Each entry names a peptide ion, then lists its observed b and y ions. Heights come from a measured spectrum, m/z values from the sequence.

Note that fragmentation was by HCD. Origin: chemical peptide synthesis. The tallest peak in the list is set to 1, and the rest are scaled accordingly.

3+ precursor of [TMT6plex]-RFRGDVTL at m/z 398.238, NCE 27
  431.248 / 1.00 [b5^2]
  132.102 / 0.34 [y1]
  531.306 / 0.34 [b7^2]
  480.782 / 0.28 [b6^2]
  233.150 / 0.16 [y2]
  373.735 / 0.03 [b4^2]
  193.639 / 0.01 [b1^2]
  332.218 / 0.01 [y3]

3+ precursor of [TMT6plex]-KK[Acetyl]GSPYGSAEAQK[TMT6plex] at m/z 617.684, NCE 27
  376.276 / 1.00 [y1]
  504.334 / 0.94 [y2]
  575.371 / 0.78 [y3]
  590.314 / 0.61 [y9^2]
  704.414 / 0.56 [y4]
  672.424 / 0.53 [b4]
  638.840 / 0.50 [b10^2]
  574.319 / 0.36 [b9^2]
  538.801 / 0.31 [b8^2]
  674.359 / 0.28 [b11^2]
  775.451 / 0.25 [y5]
  466.774 / 0.23 [b6^2]
  919.505 / 0.21 [y7]
  495.285 / 0.18 [b7^2]
  862.483 / 0.17 [y6]
  528.371 / 0.14 [b2]
  385.242 / 0.10 [b5^2]
  932.540 / 0.09 [b6]
  288.189 / 0.08 [y3^2]
  738.388 / 0.08 [b12^2]
  336.716 / 0.07 [b4^2]
  252.671 / 0.06 [y2^2]

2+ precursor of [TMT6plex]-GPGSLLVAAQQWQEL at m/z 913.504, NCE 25
  853.534 / 1.00 [b7]
  924.572 / 0.61 [b8]
  1251.726 / 0.54 [b11]
  995.609 / 0.52 [b9]
  1123.667 / 0.42 [b10]
  754.466 / 0.37 [b6]
  1437.805 / 0.20 [b12]
  575.282 / 0.18 [y4]
  641.382 / 0.15 [b5]
  389.203 / 0.14 [y3]
  973.474 / 0.08 [y8]
  831.400 / 0.07 [y6]
  132.102 / 0.06 [y1]
  703.341 / 0.06 [y5]
  528.298 / 0.05 [b4]
  287.192 / 0.04 [b1]
  902.437 / 0.04 [y7]
  1072.542 / 0.03 [y9]
  261.145 / 0.02 [y2]
  1565.864 / 0.02 [b13]

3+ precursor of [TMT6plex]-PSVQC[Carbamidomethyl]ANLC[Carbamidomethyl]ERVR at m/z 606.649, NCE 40
  175.119 / 1.00 [y1]
  513.323 / 0.98 [b3]
  641.382 / 0.86 [b4]
  414.255 / 0.74 [b2]
  801.413 / 0.29 [b5]
  215.648 / 0.28 [y3^2]
  822.413 / 0.24 [b12^2]
  986.493 / 0.24 [b7]
  274.187 / 0.20 [y2]
  872.450 / 0.17 [b6]
  719.362 / 0.14 [y5]
  772.879 / 0.13 [b11^2]
  430.288 / 0.11 [y3]
  746.361 / 0.10 [y12^2]
  946.489 / 0.09 [y7]
  280.169 / 0.08 [y4^2]
  416.727 / 0.08 [y6^2]
  653.311 / 0.08 [y10^2]
  1177.557 / 0.08 [y9]
  509.267 / 0.07 [y8^2]
  559.331 / 0.07 [y4]
  702.845 / 0.07 [y11^2]
  1017.526 / 0.07 [y8]
  589.282 / 0.06 [y9^2]
  1099.577 / 0.06 [b8]
  1388.650 / 0.06 [b10]
  1305.615 / 0.05 [y10]
  360.185 / 0.04 [y5^2]
  473.748 / 0.03 [y7^2]
  1491.715 / 0.02 [y12]

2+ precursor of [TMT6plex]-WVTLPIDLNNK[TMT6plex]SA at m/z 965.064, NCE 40
  416.250 / 1.00 [b1]
  616.366 / 0.91 [b3]
  515.318 / 0.68 [b2]
  729.450 / 0.43 [b4]
  1200.679 / 0.34 [y9]
  875.515 / 0.29 [y6]
  534.345 / 0.22 [y3]
  648.388 / 0.19 [y4]
  762.431 / 0.14 [y5]
  990.542 / 0.10 [y7]
  1054.613 / 0.07 [b7]

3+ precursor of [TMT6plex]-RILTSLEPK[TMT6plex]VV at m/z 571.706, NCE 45
  671.465 / 1.00 [y4]
  400.763 / 0.86 [b5^2]
  521.827 / 0.49 [b7^2]
  193.639 / 0.44 [b1^2]
  574.413 / 0.39 [y3]
  457.305 / 0.37 [b6^2]
  800.508 / 0.35 [y5]
  1042.646 / 0.22 [b7]
  357.247 / 0.20 [b4^2]
  217.155 / 0.18 [y2]
  306.723 / 0.13 [b3^2]
  570.353 / 0.12 [b8^2]
  250.181 / 0.10 [b2^2]
  913.592 / 0.10 [y6]
  118.086 / 0.07 [y1]
  713.487 / 0.07 [b4]
  336.236 / 0.06 [y4^2]
  499.355 / 0.06 [b2]
  612.439 / 0.06 [b3]
  1139.699 / 0.04 [b8]
  748.982 / 0.03 [b9^2]
  1000.624 / 0.03 [y7]

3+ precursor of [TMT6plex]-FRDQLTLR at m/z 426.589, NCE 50
  175.119 / 1.00 [y1]
  267.173 / 0.35 [b2^2]
  377.239 / 0.33 [b1]
  324.687 / 0.31 [b3^2]
  288.203 / 0.13 [y2]
  389.251 / 0.13 [y3]
  630.393 / 0.08 [y5]
  502.335 / 0.07 [y4]
  648.367 / 0.06 [b3]
  388.716 / 0.05 [b4^2]
  195.129 / 0.03 [y3^2]
  533.340 / 0.02 [b2]
  745.420 / 0.02 [y6]
  776.425 / 0.01 [b4]

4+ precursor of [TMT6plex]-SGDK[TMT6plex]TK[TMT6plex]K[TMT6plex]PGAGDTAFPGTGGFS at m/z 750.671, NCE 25
  793.466 / 1.00 [b15^3]
  916.521 / 0.72 [b20^3]
  622.283 / 0.41 [y7]
  253.118 / 0.32 [y2]
  744.444 / 0.21 [b14^3]
  687.082 / 0.14 [b12^3]
  489.251 / 0.13 [b3]
  878.507 / 0.13 [b18^3]
  897.514 / 0.13 [b19^3]
  844.825 / 0.10 [b17^3]
  367.161 / 0.06 [y4]
  106.050 / 0.03 [y1]
  310.140 / 0.03 [y3]
  468.209 / 0.03 [y5]
  554.695 / 0.02 [b7^3]
  720.765 / 0.02 [b13^3]
  769.352 / 0.02 [y8]
  965.544 / 0.02 [b21^3]

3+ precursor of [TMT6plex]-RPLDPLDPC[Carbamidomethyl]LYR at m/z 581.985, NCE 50
  356.221 / 1.00 [b4^2]
  708.350 / 0.85 [y5]
  175.119 / 0.66 [y1]
  518.803 / 0.22 [b7^2]
  711.435 / 0.22 [b4]
  193.639 / 0.18 [b1^2]
  386.271 / 0.17 [b1]
  298.708 / 0.16 [b3^2]
  338.182 / 0.14 [y2]
  611.297 / 0.14 [y4]
  483.324 / 0.13 [b2]
  596.408 / 0.13 [b3]
  242.166 / 0.11 [b2^2]
  404.748 / 0.11 [b5^2]
  451.266 / 0.11 [y3]
  461.290 / 0.03 [b6^2]
  1036.599 / 0.03 [b7]
  808.488 / 0.02 [b5]
  1033.514 / 0.02 [y8]